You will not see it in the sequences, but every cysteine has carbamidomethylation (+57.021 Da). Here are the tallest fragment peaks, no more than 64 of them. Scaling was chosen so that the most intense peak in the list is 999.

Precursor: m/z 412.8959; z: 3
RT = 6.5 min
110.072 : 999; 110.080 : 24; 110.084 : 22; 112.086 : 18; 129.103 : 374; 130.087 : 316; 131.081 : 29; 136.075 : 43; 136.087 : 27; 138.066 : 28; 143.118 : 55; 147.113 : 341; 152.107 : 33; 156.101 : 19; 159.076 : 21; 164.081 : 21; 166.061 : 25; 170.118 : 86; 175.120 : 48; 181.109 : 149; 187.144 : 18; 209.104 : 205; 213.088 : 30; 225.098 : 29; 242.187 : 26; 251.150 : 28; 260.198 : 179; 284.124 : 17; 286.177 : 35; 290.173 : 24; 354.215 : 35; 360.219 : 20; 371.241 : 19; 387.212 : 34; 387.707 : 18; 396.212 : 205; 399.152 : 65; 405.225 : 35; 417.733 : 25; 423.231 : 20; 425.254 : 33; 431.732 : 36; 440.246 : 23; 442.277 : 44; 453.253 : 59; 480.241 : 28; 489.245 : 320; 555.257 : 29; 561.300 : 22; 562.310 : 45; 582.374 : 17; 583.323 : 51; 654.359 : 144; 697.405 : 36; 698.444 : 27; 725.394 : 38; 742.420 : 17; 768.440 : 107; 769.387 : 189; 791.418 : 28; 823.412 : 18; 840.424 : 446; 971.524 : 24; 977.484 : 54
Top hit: HAK[+86.0368]RPDADLK
Probability: 90%
Modifications: hydroxyisobutyrylation on K3
Chemical formula: C53H89N17O17
Theoretical neutral mass: 1235.6622 Da
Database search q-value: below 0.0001
Observed mass: 1235.666 Da
Residues the ladder does not order: H1-A2, K3-R4, P5-D6
Annotated peaks: y1 = 147.113; y2 = 260.198; b2 = 209.104; b4++ = 290.173; b6 = 791.418; b6++ = 396.212; b7++ = 431.732; b8 = 977.484; b8++ = 489.245; y1-H2O = 129.103; y1-NH3 = 130.087; y2-H2O = 242.187; b3-H2O = 405.225; b4-NH3 = 562.310; b8-H2O++ = 480.241; a2 = 181.109; PD internal = 213.088; PDA internal = 284.124; AK[+86.0368] internal = 286.177; K[+86.0368]R internal = 371.241; PDAD internal = 399.152; AK[+86.0368]R internal = 442.277; K[+86.0368]RPD internal = 583.323; imm(H) = 110.072; imm(R-NH3) = 112.086

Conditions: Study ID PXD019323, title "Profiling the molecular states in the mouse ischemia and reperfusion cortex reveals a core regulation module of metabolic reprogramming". The sample was obtained from Mus musculus. For digestion, trypsin was used. Spectra were recorded on Q Exactive Plus using HCD fragmentation.